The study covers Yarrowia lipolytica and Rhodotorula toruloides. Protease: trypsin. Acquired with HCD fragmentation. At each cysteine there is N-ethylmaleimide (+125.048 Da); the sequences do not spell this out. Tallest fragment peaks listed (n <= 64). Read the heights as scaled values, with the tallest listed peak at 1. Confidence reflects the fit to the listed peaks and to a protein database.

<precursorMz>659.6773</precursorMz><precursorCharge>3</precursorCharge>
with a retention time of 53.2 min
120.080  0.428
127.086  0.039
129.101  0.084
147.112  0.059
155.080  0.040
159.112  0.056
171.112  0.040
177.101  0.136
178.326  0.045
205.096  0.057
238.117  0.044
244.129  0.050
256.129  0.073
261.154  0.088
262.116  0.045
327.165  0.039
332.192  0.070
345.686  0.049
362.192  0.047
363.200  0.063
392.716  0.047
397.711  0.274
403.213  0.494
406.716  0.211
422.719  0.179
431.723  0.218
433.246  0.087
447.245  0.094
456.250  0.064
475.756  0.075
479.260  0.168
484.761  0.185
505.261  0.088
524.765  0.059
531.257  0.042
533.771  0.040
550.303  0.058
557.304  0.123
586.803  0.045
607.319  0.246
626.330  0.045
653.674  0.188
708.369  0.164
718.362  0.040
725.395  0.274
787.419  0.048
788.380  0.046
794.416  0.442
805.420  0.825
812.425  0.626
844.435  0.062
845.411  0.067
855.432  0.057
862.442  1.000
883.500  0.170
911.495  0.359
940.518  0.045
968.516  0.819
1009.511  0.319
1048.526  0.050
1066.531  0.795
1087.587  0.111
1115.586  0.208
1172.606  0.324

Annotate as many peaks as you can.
{"y1+ +K": 147.112, "y2+ +N": 261.154, "y3+ +A": 332.192, "y4+ +F": 479.260, "y5+ +A": 550.303, "y6+ +G": 607.319, "y7+ +T": 708.369, "y8+ +P": 805.420, "y8++": 403.213, "y9+ +G": 862.442, "y9++": 431.723, "y10+ +F": 1009.511, "y10++": 505.261, "y11+ +G": 1066.531, "y11++": 533.771, "b5+": 557.304, "b7+ +PA": 725.395, "b7++": 363.200, "b8+ +S": 812.425, "b8++": 406.716, "b9+ +V": 911.495, "b9++": 456.250, "b10+ +G": 968.516, "b10++": 484.761, "b11+ +F": 1115.586, "b12+ +G": 1172.606, "b12++": 586.803, "y1-H2O+": 129.101, "y2-NH3+": 244.129, "y7-H2O++": 345.686, "y9-H2O+": 844.435, "y9-NH3+": 845.411, "y9-H2O++": 422.719, "y11-H2O+": 1048.526, "y11-H2O++": 524.765, "b2-NH3++": 127.086, "b8-H2O+": 794.416, "b8-H2O++": 397.711, "b9-H2O++": 447.245, "b10-H2O++": 475.756, "b13-H2O++": 626.330, "a9+": 883.500, "a10+": 940.518, "a11+": 1087.587, "precursor-H2O+++": 653.674, "int GP": 155.080, "int GF-CO": 177.101, "int GF": 205.096, "int TGP-H2O": 238.117, "int TGP": 256.129, "int GFG": 262.116, "int TGPA": 327.165, "Imm-F": 120.080}

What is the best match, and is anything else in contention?
* IRETGPASVGFGPTGAFANK, firm

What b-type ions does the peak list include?
b5, b7, b8, b9, b10, b11 and b12.